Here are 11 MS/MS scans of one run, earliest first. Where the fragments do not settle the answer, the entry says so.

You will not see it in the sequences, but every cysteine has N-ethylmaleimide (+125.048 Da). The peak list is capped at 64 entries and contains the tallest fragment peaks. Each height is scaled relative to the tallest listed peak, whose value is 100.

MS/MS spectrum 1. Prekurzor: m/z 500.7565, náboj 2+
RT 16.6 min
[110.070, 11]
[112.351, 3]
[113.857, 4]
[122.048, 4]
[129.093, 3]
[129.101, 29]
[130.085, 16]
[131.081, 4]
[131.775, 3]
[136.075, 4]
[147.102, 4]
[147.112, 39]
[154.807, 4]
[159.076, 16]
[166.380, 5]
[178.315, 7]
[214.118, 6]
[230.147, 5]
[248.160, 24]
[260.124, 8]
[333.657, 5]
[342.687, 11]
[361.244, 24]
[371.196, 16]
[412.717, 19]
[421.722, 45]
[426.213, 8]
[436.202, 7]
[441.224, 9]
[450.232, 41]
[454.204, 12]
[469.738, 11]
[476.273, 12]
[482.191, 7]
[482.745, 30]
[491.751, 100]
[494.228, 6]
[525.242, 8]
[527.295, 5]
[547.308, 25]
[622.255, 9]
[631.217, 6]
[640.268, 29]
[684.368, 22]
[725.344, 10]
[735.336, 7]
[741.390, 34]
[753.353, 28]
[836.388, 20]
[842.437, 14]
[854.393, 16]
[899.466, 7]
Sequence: TGTGHADITK (prob. 99%)
Modified residues: none
Intensity explained: 82%
Residues whose order the peaks leave open: none
Assignments:
- 110.070: imm. H
- 129.101: y1-H2O
- 130.085: y1-NH3
- 131.081: a2
- 147.112: y1
- 159.076: b2
- 230.147: y2-H2O
- 248.160: y2
- 260.124: b3
- 342.687: y6++
- 361.244: y3
- 371.196: y7++
- 412.717: y8-H2O++
- 421.722: y8++
- 441.224: y9-H2O++
- 450.232: y9++
- 454.204: b5
- 476.273: y4
- 491.751: parent-H2O++
- 525.242: b6
- 547.308: y5
- 622.255: b7-H2O
- 640.268: b7
- 684.368: y6
- 735.336: b8-H2O
- 741.390: y7
- 753.353: b8
- 836.388: b9-H2O
- 842.437: y8
- 854.393: b9
- 899.466: y9

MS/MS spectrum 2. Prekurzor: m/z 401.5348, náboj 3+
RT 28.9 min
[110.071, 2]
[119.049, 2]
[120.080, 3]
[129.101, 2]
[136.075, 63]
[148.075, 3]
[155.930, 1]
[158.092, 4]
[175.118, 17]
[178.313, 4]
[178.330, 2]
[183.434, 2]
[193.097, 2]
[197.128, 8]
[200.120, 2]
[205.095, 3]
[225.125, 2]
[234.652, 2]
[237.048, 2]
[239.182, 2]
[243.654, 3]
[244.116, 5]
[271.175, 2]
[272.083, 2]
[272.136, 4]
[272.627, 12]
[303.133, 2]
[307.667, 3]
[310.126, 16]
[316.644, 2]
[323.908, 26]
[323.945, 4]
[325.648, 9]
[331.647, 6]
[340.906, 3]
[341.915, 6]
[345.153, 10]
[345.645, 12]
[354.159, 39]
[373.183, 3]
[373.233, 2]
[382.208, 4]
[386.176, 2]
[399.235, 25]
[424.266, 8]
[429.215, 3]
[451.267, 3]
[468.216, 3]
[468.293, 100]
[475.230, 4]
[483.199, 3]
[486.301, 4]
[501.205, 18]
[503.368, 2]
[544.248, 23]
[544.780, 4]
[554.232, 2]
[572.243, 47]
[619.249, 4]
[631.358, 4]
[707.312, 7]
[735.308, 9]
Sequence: GGDRDAYPT[-18.0106]LR (prob. 85%); another sequence or form (prob. 15%)
Modified residues: dehydration on T9
Intensity explained: 56%
Taxon: Rhodotorula toruloides
Residues whose order the peaks leave open: D3-R4, P8-L10
Assignments:
- 136.075: imm. Y
- 158.092: y1-NH3
- 175.118: y1
- 197.128: internal T[-18.0106]L
- 234.652: y4++
- 271.175: y2-NH3
- 272.136: internal DR
- 307.667: y5-NH3++
- 386.176: b4
- 451.267: y4-NH3
- 468.293: y4
- 483.199: b5-H2O
- 501.205: b5
- 544.248: a6
- 544.780: y9++
- 554.232: b6-H2O
- 572.243: b6
- 631.358: y5
- 707.312: a7
- 735.308: b7

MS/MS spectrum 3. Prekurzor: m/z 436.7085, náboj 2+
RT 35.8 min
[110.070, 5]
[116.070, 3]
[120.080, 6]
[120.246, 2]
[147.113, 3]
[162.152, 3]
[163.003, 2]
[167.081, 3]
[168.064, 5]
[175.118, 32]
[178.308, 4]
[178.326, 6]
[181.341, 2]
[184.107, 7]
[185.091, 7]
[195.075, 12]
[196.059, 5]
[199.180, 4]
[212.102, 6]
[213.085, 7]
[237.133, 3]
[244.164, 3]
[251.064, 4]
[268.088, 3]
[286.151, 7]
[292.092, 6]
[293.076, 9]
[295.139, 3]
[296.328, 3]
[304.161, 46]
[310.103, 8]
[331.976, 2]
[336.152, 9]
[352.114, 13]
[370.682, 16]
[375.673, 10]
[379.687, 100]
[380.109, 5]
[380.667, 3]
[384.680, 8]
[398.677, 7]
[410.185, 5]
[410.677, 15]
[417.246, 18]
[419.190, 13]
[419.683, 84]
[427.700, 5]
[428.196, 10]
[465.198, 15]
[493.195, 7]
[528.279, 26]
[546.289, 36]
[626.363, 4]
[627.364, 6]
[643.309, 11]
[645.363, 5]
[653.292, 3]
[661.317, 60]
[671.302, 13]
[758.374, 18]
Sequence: NPDELER (prob. 99%)
Modified residues: none
Intensity explained: 58%
Taxon: Rhodotorula toruloides
Residues whose order the peaks leave open: none
Assignments:
- 175.118: y1
- 184.107: a2
- 185.091: internal PD-CO
- 195.075: b2-NH3
- 212.102: b2
- 213.085: internal PD
- 286.151: y2-H2O
- 304.161: y2
- 310.103: b3-NH3
- 370.682: y6-H2O++
- 379.687: y6++
- 417.246: y3
- 427.700: parent-H2O++
- 428.196: parent-NH3++
- 528.279: y4-H2O
- 546.289: y4
- 643.309: y5-H2O
- 661.317: y5
- 758.374: y6

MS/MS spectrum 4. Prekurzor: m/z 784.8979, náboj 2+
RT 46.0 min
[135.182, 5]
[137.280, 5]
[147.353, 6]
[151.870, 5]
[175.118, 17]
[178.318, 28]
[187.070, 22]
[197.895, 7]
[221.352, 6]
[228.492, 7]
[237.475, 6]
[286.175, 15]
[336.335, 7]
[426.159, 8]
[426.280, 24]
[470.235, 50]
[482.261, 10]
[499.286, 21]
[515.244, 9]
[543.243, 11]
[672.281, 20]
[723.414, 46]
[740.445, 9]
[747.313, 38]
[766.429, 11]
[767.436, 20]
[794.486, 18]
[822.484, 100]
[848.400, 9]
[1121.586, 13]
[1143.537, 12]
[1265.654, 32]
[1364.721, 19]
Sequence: RVAVPAEVPSDSGVEG (prob. 90%)
Modified residues: none
Intensity explained: 54%
Residues whose order the peaks leave open: R1-V4, P5-E7, P9-D11, S12-G13, E15-G16
Assignments:
- 187.070: y2-H2O
- 426.280: b4
- 543.243: internal PSDSGV
- 723.414: b7
- 747.313: y8
- 794.486: a8
- 822.484: b8
- 1121.586: b11
- 1143.537: y12
- 1265.654: b13
- 1364.721: b14

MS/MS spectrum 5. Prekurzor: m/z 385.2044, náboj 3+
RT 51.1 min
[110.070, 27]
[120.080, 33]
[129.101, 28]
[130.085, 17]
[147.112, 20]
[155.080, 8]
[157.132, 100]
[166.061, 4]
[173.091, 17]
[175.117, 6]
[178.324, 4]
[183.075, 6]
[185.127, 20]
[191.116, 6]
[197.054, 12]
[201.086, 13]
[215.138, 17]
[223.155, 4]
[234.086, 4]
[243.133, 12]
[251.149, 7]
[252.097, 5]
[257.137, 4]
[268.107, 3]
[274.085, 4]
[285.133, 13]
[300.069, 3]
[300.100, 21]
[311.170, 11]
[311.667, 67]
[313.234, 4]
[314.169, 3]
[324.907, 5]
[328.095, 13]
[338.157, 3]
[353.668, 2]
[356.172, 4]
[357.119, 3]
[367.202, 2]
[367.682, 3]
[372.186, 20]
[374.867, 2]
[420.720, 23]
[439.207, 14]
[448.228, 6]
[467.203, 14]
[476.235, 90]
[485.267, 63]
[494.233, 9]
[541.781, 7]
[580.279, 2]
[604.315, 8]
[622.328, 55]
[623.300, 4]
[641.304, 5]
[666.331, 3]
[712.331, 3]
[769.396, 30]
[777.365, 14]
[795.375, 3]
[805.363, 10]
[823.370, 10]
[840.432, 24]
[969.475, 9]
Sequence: ALEAFHLD[-18.0106]GAK (prob. 85%); another sequence or form (prob. 15%)
Modified residues: dehydration on D8
Intensity explained: 77%
Taxon: Rhodotorula toruloides
Residues whose order the peaks leave open: D8-A10
Assignments:
- 110.070: imm. H
- 120.080: imm. F
- 129.101: y1-H2O
- 130.085: y1-NH3
- 147.112: y1
- 157.132: a2
- 173.091: internal EA-CO
- 183.075: internal EA-H2O
- 185.127: b2
- 201.086: internal EA
- 215.138: internal LE-CO
- 223.155: internal HL-CO
- 243.133: internal LE
- 251.149: internal HL
- 257.137: internal FH-CO
- 285.133: internal FH
- 311.667: y6++
- 314.169: b3
- 356.172: internal AFH
- 372.186: y4
- 420.720: y8++
- 476.235: y9-H2O++
- 485.267: y5
- 541.781: y10++
- 604.315: y6-H2O
- 622.328: y6
- 769.396: y7
- 840.432: y8
- 969.475: y9

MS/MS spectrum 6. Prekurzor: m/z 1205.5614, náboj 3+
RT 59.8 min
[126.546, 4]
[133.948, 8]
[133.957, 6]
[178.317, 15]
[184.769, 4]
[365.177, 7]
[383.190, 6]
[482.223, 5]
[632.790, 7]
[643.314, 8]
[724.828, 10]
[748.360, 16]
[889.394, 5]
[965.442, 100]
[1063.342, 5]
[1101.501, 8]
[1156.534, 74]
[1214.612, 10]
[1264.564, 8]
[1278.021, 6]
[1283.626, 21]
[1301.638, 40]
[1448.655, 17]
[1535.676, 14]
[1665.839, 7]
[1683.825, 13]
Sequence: YTQHLTLEDLSPPSTPPAESPSPSGSSTPSSSSQR at M+2 (prob. 90%)
Modified residues: none
Intensity explained: 88%
Residues whose order the peaks leave open: Y1-L5, T6-D9, P12-T15, P16-E19, P21-S22, P23-T28, P29-R35
Assignments:
- 365.177: a3
- 383.190: internal PPST
- 482.223: internal PPAES
- 632.790: y13++
- 643.314: b5
- 724.828: y15++
- 748.360: y7
- 965.442: y20++
- 1101.501: b9
- 1156.534: y24++
- 1214.612: b10
- 1264.564: y13
- 1283.626: b11-H2O
- 1301.638: b11
- 1448.655: y15
- 1535.676: y16
- 1665.839: b15-H2O
- 1683.825: b15

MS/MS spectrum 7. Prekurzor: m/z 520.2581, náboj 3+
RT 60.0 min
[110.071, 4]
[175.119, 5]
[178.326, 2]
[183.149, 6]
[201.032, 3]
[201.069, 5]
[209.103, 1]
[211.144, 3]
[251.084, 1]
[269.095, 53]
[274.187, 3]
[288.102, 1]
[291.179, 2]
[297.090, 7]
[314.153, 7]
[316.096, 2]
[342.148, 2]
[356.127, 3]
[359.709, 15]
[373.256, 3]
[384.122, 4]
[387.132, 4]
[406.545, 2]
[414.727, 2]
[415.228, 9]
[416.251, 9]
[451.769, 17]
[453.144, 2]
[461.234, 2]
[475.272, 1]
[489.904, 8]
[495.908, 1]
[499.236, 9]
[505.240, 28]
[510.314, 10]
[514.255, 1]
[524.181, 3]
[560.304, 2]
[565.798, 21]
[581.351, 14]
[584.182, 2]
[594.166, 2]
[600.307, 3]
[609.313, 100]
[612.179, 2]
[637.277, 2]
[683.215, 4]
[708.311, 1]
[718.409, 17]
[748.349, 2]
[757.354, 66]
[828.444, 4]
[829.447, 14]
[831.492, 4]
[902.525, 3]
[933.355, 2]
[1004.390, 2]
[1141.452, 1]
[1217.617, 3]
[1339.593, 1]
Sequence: CISCAIHAHVVR (prob. 99%)
Modified residues: only the fixed ones
Intensity explained: 50%
Residues whose order the peaks leave open: C1-I2
Assignments:
- 110.071: imm. H
- 175.119: y1
- 201.069: a1
- 209.103: internal HA
- 274.187: y2
- 288.102: internal SC-CO
- 291.179: y5++
- 314.153: a2
- 316.096: internal SC
- 342.148: b2
- 359.709: y6++
- 373.256: y3
- 387.132: internal SCA
- 406.545: y10+++
- 416.251: y7++
- 451.769: y8++
- 510.314: y4
- 514.255: parent-H2O+++
- 565.798: y9++
- 581.351: y5
- 600.307: y10-H2O++
- 609.313: y10++
- 718.409: y6
- 831.492: y7
- 902.525: y8
- 1217.617: y10

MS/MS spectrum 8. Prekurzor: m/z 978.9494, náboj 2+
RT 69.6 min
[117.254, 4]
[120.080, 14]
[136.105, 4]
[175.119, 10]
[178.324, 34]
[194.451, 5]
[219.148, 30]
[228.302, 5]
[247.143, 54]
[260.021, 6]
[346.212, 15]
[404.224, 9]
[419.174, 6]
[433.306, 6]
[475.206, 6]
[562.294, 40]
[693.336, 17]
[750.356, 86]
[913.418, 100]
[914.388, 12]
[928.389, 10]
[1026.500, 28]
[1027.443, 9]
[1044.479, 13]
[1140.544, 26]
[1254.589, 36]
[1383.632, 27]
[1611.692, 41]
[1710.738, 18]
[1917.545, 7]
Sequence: VFVCENNLYGMGTSAAR (prob. 99%)
Modified residues: only the fixed ones
Intensity explained: 80%
Residues whose order the peaks leave open: V1-F2, G12-T13, S14-A16
Assignments:
- 120.080: imm. F
- 175.119: y1
- 219.148: a2
- 247.143: b2
- 346.212: b3
- 404.224: y4
- 562.294: y6
- 693.336: y7
- 750.356: y8
- 913.418: y9
- 1026.500: y10
- 1044.479: b8
- 1140.544: y11
- 1254.589: y12
- 1383.632: y13
- 1611.692: y14

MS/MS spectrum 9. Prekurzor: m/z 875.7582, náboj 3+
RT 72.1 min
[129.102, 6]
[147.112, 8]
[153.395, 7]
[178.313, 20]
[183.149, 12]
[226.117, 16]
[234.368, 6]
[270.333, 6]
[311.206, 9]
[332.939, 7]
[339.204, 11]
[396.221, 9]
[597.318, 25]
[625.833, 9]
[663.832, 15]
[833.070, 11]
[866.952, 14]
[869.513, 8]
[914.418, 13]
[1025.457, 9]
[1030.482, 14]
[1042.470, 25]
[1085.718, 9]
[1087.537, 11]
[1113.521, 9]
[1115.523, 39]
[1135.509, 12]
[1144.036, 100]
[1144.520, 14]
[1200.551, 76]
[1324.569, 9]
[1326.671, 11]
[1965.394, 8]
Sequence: AGPLGGLFRPDNMVSAQN[-17.0265]GAGNNWAK (prob. 15%); AGPLGGLFRPDNMVSAQNGAGNN[-17.0265]WAK (prob. 10%); AGPLGGLFRPDNMVSAQNGAGN[-17.0265]NWAK (prob. 10%); another sequence or form (prob. 65%)
The site of the modification is ambiguous.
Assignments for the leading candidate:
- 129.102: y1-H2O
- 147.112: y1
- 226.117: b3
- 311.206: a4
- 339.204: b4
- 396.221: b5
- 663.832: b13++
- 833.070: y24+++
- 869.513: b9
- 914.418: y9
- 1025.457: y10-NH3
- 1030.482: y19++
- 1042.470: y10
- 1113.521: y11
- 1115.523: y21++
- 1135.509: y22-NH3++
- 1144.036: y22++
- 1200.551: y12
- 1326.671: b13

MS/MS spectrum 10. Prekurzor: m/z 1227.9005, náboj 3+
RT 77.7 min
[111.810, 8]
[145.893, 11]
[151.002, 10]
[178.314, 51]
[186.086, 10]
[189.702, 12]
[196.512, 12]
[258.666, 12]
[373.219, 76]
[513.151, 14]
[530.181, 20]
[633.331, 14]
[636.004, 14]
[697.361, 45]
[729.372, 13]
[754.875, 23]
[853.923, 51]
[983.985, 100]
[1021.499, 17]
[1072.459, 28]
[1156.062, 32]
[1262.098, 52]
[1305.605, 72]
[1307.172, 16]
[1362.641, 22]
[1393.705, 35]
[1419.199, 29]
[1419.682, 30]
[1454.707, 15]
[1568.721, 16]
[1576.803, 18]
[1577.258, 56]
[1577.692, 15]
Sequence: NADNDPFANISPDMNVPYPTN[+0.9840]GAAPRPDQLDPTR (prob. 90%)
Modified residues: deamidation on N21
Intensity explained: 65%
Residues whose order the peaks leave open: N1-A2, D3-D5, P6-F7, N9-I10, P12-D13, M14-V16, P17-Y18, P19-T20, G22-A23, A24-D31, P32-R34
Assignments:
- 186.086: b2
- 373.219: y3
- 513.151: b5-NH3
- 530.181: b5
- 633.331: y11++
- 697.361: y13++
- 754.875: y14++
- 853.923: y16++
- 983.985: y18++
- 1072.459: b10
- 1156.062: y21++
- 1262.098: y23++
- 1305.605: y24++
- 1393.705: y13
- 1419.199: y26++
- 1454.707: y27++

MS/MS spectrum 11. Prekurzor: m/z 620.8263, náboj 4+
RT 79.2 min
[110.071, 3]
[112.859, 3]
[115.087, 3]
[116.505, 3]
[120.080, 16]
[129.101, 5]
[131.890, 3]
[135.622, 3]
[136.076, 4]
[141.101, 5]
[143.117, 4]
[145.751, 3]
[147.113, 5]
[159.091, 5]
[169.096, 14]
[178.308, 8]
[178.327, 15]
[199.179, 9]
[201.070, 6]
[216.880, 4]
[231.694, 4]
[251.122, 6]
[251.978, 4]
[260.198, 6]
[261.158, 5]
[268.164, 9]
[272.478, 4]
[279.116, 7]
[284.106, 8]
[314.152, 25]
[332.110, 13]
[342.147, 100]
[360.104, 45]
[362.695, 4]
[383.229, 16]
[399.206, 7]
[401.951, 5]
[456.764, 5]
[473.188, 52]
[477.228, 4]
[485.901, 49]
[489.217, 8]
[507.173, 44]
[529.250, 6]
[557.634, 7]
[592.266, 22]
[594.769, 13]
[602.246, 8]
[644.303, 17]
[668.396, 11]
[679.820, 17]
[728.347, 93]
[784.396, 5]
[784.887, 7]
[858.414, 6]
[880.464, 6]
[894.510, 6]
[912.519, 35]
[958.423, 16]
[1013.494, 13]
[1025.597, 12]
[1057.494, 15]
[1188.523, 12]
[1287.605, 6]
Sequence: ISKPELPFLPAVMVDASHAN[+0.9840]SQK (prob. 60%); ISKPELPFLPAVMVDASHANSQ[+0.9840]K (prob. 35%)
The site of the modification is ambiguous.
Assignments for the leading candidate:
- 110.071: imm. H
- 120.080: imm. F
- 129.101: y1-H2O
- 141.101: internal PA-CO
- 147.113: y1
- 169.096: internal PA
- 261.158: internal FL
- 268.164: internal PAV
- 383.229: b7++
- 399.206: internal PAVM
- 456.764: b8++
- 477.228: y4
- 485.901: y14+++
- 529.250: y10++
- 594.769: y11++
- 644.303: y12++
- 668.396: b6
- 679.820: y13++
- 728.347: y14++
- 784.887: y15++
- 858.414: y16++
- 894.510: b8-H2O
- 912.519: b8
- 958.423: y9
- 1025.597: b9
- 1057.494: y10
- 1188.523: y11
- 1287.605: y12

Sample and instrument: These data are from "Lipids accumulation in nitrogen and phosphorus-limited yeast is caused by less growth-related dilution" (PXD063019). Species in the dataset: Yarrowia lipolytica and Rhodotorula toruloides. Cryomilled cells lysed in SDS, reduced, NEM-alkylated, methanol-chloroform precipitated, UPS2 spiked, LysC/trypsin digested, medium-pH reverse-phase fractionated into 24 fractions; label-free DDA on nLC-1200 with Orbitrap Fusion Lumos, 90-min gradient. Sample details: strain: IFO0880; material: cells; method: label-free data-dependent acquisition, Orbitrap Fusion Lumos. The protease used was trypsin. Acquired with HCD fragmentation.